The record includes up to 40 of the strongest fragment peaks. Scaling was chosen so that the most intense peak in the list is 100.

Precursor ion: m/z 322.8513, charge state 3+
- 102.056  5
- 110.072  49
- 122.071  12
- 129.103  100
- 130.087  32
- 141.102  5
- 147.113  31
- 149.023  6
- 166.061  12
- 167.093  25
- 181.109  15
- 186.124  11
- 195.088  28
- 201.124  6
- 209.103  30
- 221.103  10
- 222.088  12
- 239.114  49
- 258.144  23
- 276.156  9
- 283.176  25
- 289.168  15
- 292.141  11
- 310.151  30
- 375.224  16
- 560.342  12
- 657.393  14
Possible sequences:
  THAPGKVEK (confident)
PTMs: none | Chemical formula: C42H71N13O13 | Error: +2.7 ppm | Share of listed intensity explained: 82% | Source protein: Collagen alpha-1(XIV) chain (COL14A1, A0A9L0RD15) | Protein positions: 374-382 | Taxon: Equus caballus
Peak annotations: 102.056 = immonium E, 110.072 = immonium H, 129.103 = y1-H2O, 130.087 = y1-NH3, 147.113 = y1, 181.109 = HA-CO internal, 186.124 = GK internal, 209.103 = HA internal, 221.103 = b2-H2O, 239.114 = b2, 258.144 = y2-H2O, 276.156 = y2, 283.176 = PGK internal, 289.168 = y8(3+), 292.141 = b3-H2O, 310.151 = b3, 375.224 = y3, 560.342 = y5, 657.393 = y6

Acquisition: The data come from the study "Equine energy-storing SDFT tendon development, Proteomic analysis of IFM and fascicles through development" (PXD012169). The biological source of the sample is Equus caballus. Experimental condition: material: superficial digital flexor tendon fascicles; time: foetus (6-9 months gestation). Cleaved with trypsin. Acquisition instrument: Q Exactive.